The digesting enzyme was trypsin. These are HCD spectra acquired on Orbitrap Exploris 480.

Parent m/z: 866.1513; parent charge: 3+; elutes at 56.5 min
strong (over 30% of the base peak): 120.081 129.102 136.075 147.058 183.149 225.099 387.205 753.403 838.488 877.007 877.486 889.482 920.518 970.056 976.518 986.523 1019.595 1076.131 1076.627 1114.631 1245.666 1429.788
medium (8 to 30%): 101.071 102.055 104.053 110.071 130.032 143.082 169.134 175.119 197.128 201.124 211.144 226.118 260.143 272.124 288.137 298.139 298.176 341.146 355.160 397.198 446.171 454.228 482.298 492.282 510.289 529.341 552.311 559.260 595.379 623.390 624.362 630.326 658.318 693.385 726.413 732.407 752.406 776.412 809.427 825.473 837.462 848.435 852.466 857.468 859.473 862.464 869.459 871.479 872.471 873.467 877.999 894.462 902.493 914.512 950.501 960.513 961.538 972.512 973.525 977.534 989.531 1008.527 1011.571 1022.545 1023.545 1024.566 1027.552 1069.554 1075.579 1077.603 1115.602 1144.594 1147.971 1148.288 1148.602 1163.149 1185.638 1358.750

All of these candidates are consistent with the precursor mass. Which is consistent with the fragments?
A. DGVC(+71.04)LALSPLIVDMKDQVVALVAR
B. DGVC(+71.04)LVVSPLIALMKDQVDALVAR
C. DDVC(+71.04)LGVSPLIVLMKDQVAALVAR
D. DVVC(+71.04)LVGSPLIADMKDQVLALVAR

B - DGVC(+71.04)LVVSPLIALMKDQVDALVAR. Looking at matched b and y ions, we get 8 for A, 17 for B, 2 for C and 6 for D.

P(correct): 0.90
Explained peaks:
101.071 Q immonium
104.053 M immonium
175.119 y1+
272.124 b3+
298.176 internal-SPL
387.205 internal-VC(+71.04)L
446.171 b4+
529.341 y5+
559.260 b5+
630.326 a6+
658.318 b6+
726.413 y7-NH3+
877.007 y16++
920.518 y17++
961.538 y18-NH3++
970.056 y18++
986.523 y9+
1019.595 y19++
1076.131 y20++
1076.627 y20++ M+1
1114.631 y10+
1163.149 y21++
1245.666 y11+
1358.750 y12+
1429.788 y13+